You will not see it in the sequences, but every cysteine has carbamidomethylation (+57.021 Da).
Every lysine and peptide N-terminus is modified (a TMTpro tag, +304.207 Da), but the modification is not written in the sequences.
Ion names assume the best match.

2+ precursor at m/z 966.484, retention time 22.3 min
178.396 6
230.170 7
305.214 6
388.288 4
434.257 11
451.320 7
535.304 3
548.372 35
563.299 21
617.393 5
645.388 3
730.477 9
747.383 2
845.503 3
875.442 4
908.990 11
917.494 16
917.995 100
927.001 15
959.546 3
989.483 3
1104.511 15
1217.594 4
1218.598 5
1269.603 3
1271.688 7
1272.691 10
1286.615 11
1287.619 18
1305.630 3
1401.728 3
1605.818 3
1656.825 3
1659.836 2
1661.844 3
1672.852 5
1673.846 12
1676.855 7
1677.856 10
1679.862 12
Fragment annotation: 305.214 = tag ion | 434.257 = b1 | 451.320 = y1 | 535.304 = a2 | 548.372 = y2 | 563.299 = b2 | 617.393 = y3-H3PO4 | 730.477 = y4-H3PO4 | 747.383 = b4 | 845.503 = y5-H3PO4 | 875.442 = b5 | 917.494 = precursor-H3PO4++ | 959.546 = y6-H3PO4 | 989.483 = b6 | 1104.511 = b7 | 1217.594 = b8 | 1218.598 = b8 isotope | 1271.688 = y9-H3PO4 | 1272.691 = y9-H3PO4 isotope | 1286.615 = b9-H3PO4
Proposed peptide: EEPSQNDIS[Phospho]PK
How sure: confident
Alternatives: none close
Molecular formula: C67[13C]14H133N16[15N]4O31P
Theoretical neutral mass: 1930.9534 Da
Explained intensity: 44%
Cleavages seen: 9 of 10
Protein: Nucleolar RNA helicase 2 (DDX21, Q9NR30)
Protein's organism: Homo sapiens
Order taken from the database: P3-S4

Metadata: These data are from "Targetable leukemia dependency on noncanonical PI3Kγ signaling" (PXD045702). Organism(s): Homo sapiens. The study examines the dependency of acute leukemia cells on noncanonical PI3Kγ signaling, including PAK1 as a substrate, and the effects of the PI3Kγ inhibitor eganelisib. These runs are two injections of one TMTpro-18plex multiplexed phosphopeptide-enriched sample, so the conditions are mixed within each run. Experimental condition: extract: phosphopeptide enrichment (Fe-NTA). Protease used: trypsin. Peptides were fragmented with HCD and the spectra were recorded on Orbitrap Fusion Lumos.